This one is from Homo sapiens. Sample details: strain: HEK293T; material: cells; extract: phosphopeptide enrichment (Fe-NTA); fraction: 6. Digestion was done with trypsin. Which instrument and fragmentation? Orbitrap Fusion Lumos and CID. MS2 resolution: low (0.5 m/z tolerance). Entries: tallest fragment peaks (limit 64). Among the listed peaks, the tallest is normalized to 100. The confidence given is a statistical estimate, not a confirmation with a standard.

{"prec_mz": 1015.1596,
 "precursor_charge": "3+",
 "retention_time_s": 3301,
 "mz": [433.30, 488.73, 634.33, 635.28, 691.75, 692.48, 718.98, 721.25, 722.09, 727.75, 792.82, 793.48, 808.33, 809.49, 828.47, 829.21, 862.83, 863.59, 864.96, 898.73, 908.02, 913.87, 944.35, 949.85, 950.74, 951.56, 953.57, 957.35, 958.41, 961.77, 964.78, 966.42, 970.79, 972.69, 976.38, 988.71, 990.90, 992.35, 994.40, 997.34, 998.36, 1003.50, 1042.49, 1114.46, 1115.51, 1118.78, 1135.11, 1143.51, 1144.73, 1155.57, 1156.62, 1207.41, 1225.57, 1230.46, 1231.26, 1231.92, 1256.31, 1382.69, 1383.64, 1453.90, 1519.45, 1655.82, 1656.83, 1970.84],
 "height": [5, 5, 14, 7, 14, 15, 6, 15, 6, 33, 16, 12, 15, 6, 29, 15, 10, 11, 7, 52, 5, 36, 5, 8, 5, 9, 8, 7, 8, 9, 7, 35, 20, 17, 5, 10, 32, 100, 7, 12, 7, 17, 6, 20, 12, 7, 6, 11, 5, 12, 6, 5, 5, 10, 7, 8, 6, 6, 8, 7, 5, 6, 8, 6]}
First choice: [TMT6plex]-QEIQEGQINIAMASASS[Phospho]PASSGGSGK[TMT6plex] 60% or [TMT6plex]-QEIQEGQINIAMAS[Phospho]ASSPASSGGSGK[TMT6plex] 20% or [TMT6plex]-QEIQEGQINIAMASAS[Phospho]SPASSGGSGK[TMT6plex] 10%
Protein match: BRCA1-associated protein (BRAP, Q7Z569)
Location: 555-580
Precursor neutral mass: 3042.457 Da
Fragment ions under the best match:
433.30,y_2
488.73,y_9^2
634.33,y_5
635.28,y_5 13C
691.75,b_10^2
721.25,y_6 or y_14-18^2
792.82,b_12^2
808.33,y_7
809.49,y_7 13C
828.47,b_13^2
862.83,b_14-18^2
898.73,b_15-18^2
958.41,y_9-18
976.38,y_9
992.35,y_19-18^2
1042.49,b_7
1118.78,b_19^2
1143.51,y_10
1155.57,b_8
1230.46,y_11
1382.69,b_10
1453.90,b_11
1655.82,b_13